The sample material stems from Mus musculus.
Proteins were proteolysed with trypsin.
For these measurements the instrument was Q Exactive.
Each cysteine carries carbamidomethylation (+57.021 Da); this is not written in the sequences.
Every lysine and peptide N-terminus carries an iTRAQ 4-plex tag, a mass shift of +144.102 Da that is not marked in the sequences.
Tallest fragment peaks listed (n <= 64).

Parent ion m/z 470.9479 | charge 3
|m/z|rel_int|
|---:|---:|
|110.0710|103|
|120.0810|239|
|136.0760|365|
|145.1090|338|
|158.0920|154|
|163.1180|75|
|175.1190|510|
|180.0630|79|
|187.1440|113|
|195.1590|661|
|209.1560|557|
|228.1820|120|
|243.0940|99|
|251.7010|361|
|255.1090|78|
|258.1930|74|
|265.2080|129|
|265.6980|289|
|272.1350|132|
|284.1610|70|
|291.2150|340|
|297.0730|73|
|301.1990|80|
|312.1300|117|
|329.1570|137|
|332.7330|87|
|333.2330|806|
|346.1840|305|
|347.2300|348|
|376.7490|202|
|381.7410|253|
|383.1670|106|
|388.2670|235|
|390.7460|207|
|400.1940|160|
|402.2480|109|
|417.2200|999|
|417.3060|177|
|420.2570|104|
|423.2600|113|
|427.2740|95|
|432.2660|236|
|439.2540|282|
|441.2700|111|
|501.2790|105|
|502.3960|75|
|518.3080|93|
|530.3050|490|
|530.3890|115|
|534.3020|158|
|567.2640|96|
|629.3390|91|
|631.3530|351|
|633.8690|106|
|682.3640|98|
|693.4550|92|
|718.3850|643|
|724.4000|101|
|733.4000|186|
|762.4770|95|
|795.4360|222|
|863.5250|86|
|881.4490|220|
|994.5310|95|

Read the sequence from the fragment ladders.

Precursor m/z 470.9479 at 3+ works out to 1409.822 Da neutral mass.

Take water plus a proton (19.018) as the start and read the y series from the C-terminus:
y1 175.1190: +156.1012 = R
y3 346.1840: +171.0650 = possibly G + N (order not shown)
y4 417.2200: +71.0360 = A
y5 530.3050: +113.0850 = L/I
y6 631.3530: +101.0480 = T
y7 718.3850: +87.0320 = S
y8 881.4490: +163.0640 = Y
y9 994.5310: +113.0820 = L/I
Mass difference, last y ion to MH+: 416.30 = K(+144.10) with the terminal +144.10

The b ladder begins at 1.007 (a proton) and is read from the N-terminus:
b1 417.3060: +416.2987 = K(+144.10) with the terminal +144.10
b2 530.3890: +113.0830 = L/I
b3 693.4550: +163.0660 = Y

What the steps support is KLYSTLA{171.0650}R; they leave the rest open. I and L are not distinguished.

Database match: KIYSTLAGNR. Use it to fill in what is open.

GN weighs 171.064, for the gap of 171.0650.
Whole peptide: calculated 1409.823 Da, measured 1409.822.

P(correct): 99%
Fragment annotation: y4 417.2200 | y7 718.3850 | b1++ 209.1560 | y1 175.1190 | y5 530.3050 | imm. Y 136.0760 | y6 631.3530 | b3++ 347.2300 | whole tag 145.1090 | y3 346.1840 | b2++ 265.6980 | b4-H2O++ 381.7410 | b5-H2O++ 432.2660 | y8 881.4490 | b4++ 390.7460 | b1 417.3060 | y4-NH3 400.1940 | y1-NH3 158.0920 | y3-NH3 329.1570 | y2-NH3 272.1350 | b2 530.3890 | b5++ 441.2700 | y9 994.5310 | b4-H2O 762.4770 | b3 693.4550 | b5-H2O 863.5250 | a2 502.3960